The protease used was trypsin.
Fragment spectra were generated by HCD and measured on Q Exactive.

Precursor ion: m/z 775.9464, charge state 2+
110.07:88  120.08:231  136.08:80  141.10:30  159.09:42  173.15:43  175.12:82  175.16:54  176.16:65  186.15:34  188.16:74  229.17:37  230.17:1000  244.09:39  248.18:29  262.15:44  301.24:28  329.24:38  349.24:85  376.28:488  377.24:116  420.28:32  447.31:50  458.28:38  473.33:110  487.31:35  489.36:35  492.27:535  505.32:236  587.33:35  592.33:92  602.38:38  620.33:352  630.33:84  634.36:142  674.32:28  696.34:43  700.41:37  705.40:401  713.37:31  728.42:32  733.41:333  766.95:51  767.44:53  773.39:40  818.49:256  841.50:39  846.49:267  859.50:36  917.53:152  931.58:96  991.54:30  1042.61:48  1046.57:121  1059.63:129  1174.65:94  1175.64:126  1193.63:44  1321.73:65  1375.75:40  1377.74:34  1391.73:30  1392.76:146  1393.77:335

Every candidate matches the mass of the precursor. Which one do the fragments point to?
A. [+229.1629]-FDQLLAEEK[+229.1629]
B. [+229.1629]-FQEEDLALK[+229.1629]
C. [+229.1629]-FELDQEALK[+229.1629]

Best fit: A
The number of matched b and y ions is 14 for A, 7 for B and 5 for C.

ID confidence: confident
Assignments:
- F immonium, 120.08
- whole tag, 230.17
- internal DQ, 244.09
- a1, 349.24
- y1, 376.28
- b1, 377.24
- y2-H2O, 487.31
- b2, 492.27
- y2, 505.32
- a3, 592.33
- b3, 620.33
- y3, 634.36
- y4, 705.40
- b4, 733.41
- prec-H2O^2, 766.95
- prec-NH3^2, 767.44
- y5, 818.49
- b5, 846.49
- b6, 917.53
- y7-NH3, 1042.61
- b7, 1046.57
- y7, 1059.63
- y8, 1174.65